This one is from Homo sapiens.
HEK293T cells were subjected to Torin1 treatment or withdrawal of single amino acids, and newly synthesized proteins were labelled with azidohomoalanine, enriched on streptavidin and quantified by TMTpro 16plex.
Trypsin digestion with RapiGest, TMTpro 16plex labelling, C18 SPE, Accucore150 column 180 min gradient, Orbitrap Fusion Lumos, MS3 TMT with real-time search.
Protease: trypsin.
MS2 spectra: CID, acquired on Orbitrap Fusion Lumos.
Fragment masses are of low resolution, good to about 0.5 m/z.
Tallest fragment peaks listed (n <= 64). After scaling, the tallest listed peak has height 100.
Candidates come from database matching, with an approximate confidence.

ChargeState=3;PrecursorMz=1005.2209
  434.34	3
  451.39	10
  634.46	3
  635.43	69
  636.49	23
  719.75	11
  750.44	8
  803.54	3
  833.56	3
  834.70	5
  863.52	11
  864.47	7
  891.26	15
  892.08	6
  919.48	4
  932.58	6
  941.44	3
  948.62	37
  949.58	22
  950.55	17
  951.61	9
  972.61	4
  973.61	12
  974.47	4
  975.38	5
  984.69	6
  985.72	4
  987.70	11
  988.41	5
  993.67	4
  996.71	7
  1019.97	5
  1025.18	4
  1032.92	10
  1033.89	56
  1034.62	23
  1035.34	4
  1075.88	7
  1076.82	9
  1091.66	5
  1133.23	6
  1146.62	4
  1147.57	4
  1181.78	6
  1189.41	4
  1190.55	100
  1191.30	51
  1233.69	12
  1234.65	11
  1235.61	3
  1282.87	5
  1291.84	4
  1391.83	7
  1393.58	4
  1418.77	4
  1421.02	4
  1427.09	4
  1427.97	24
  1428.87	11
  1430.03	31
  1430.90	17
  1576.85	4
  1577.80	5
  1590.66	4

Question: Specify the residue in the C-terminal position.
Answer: That is lysine (K).

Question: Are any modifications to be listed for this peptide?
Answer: Yes - a TMTpro tag on the N-terminus, a TMTpro tag on K14 and a TMTpro tag on K20.

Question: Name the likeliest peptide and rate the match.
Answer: (tmtpro)-ESTQLSPADLTEGK(tmtpro)PTDPSK(tmtpro)
Conf.: 0.99

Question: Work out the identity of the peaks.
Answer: 451.39 y1, 635.43 y3, 636.49 y3 isotope, 719.75 y8++, 750.44 y4 or b4, 833.56 y5-H2O, 834.70 y10++, 863.52 b5, 864.47 b5 isotope, 891.26 y11++, 932.58 b6-H2O, 948.62 y6 or y12++, 1032.92 y14++, 1033.89 b14++, 1190.55 b17++, 1233.69 b9, 1234.65 b9 isotope, 1576.85 b12

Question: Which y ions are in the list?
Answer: y1, y3, y8, y10, y11 and y14.